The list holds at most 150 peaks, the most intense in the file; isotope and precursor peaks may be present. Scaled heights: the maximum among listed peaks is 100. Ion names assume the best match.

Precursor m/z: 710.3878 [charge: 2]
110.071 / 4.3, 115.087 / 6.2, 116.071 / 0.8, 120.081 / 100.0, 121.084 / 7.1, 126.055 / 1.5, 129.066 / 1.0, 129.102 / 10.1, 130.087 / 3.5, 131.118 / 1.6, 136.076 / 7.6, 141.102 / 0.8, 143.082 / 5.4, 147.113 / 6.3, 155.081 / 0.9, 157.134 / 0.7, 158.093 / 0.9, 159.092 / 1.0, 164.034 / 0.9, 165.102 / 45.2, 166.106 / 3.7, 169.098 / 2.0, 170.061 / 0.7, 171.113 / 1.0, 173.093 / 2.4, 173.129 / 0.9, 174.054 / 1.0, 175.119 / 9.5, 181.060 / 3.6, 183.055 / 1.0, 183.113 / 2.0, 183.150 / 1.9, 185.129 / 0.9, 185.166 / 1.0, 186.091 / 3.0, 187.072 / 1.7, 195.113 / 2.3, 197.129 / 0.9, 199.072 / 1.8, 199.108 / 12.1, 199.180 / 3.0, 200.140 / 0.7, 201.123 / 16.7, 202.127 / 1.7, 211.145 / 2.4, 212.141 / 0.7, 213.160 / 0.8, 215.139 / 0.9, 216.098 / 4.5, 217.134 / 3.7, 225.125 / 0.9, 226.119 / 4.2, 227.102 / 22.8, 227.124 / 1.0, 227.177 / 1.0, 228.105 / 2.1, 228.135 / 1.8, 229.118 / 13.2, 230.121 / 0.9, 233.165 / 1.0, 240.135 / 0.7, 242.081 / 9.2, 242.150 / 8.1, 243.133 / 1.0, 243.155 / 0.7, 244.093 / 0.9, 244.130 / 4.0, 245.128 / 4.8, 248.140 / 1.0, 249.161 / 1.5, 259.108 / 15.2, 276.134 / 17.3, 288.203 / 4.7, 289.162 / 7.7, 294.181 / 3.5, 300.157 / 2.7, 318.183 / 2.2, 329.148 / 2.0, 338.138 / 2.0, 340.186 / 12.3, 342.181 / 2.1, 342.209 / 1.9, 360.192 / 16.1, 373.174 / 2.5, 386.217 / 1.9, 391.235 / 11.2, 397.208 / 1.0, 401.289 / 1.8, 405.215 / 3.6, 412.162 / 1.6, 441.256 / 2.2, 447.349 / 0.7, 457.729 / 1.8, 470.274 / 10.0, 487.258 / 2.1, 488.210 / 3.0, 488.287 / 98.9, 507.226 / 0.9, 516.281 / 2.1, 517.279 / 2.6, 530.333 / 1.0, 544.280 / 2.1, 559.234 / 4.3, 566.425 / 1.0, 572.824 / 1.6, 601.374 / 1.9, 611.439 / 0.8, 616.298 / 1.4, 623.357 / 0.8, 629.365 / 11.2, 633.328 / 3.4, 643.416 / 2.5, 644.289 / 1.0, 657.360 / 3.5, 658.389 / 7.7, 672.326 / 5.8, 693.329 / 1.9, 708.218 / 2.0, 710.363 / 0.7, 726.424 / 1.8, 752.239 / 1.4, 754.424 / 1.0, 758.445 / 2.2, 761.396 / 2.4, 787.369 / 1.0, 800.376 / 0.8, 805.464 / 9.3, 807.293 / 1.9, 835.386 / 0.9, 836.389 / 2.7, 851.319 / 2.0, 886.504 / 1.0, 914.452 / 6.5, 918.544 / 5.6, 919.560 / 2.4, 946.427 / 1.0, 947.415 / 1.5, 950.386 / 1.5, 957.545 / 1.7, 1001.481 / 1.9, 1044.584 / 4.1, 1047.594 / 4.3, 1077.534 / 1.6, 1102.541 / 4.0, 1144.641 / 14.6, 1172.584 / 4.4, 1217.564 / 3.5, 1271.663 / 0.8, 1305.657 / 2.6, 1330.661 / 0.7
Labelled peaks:
- y(1) +K, 147.113
- y(2) +F, 294.181
- y(3) +P, 391.235
- y(4) +P, 488.287
- y(5) +L, 601.374
- y(6) +G, 658.389
- y(7) +F, 805.464
- y(8) +L, 918.544
- y(9) +E, 1047.594
- y(10) +P, 1144.641
- y(10)++, 572.824
- b(2) +FQ, 276.134
- y(1)-H2O, 129.102
- y(1)-NH3, 130.087
- y(4)-H2O, 470.274
- b(2)-NH3, 259.108
- a(2), 248.140
- int(GL), 171.113
- int(LP-CO), 183.150
- int(PP), 195.113
- int(PE-CO), 199.108
- int(LP), 211.145
- int(EL-CO), 215.139
- int(PF-CO), 217.134
- int(EL-H2O), 225.125
- int(QP), 226.119
- int(PE), 227.102
- int(EL), 243.133
- int(PF), 245.128
- int(LFG), 318.183
- int(PEL), 340.186
- int(PPF), 342.181
- int(PELF), 487.258
- int(PELFG), 544.280
- int(PELFGL), 657.360
- imm F, 120.081
- imm F isotope, 121.084
- int(QP) isotope, 227.124
- int(PE) isotope, 228.105
Plausible peptides:
- FQPELFGLPPFK - 0.99
Chemical formula: C72H102N14O16; Cleavages seen: 10 of 11; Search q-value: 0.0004; Source protein: Probable pseudouridine-5'-phosphatase (LOC118262816, A0A2H1VEM3); Precursor neutral mass: 1418.761 Da; Residues the ladder does not order: F1-Q2

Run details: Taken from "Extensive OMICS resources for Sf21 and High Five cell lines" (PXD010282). The study's record names Spodoptera frugiperda and Trichoplusia ni. Conditions of this sample: strain: Sf21; material: cells; extract: tryptic peptides, high pH reversed-phase prefractionated; method: MaxQuant Andromeda peak list, HCD FTMS. For digestion, trypsin was used. Peaks come from MaxQuant's processed lists, in which most multiply charged fragments are given as 1+.